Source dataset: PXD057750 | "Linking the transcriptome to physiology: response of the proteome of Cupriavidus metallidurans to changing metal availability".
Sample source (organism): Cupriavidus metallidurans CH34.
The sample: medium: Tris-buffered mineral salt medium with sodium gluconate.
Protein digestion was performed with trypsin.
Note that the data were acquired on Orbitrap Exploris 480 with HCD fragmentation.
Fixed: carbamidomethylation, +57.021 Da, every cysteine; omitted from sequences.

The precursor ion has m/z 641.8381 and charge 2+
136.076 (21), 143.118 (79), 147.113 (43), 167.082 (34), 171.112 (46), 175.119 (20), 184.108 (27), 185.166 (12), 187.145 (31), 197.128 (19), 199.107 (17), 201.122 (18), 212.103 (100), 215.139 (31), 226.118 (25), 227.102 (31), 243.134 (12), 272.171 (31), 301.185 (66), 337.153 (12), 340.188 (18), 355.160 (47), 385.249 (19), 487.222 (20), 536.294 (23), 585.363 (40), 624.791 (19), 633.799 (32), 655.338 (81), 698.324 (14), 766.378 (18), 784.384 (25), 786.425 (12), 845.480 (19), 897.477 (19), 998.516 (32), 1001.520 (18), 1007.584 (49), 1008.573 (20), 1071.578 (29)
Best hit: PNPEIM[+15.9949]PELVK (prob. 0.45); or something else (prob. 0.55)
Observed mass: 1281.662 Da
Ion assignments: 212.103: b2 | 1007.584: y9-CH4SO | 147.113: y1 | 585.363: y5 | 1071.578: y9 | 184.108: a2 | 536.294: y9++ | 487.222: int PEIM[+15.9949] | 845.480: y7 | 340.188: int PEI | 698.324: b6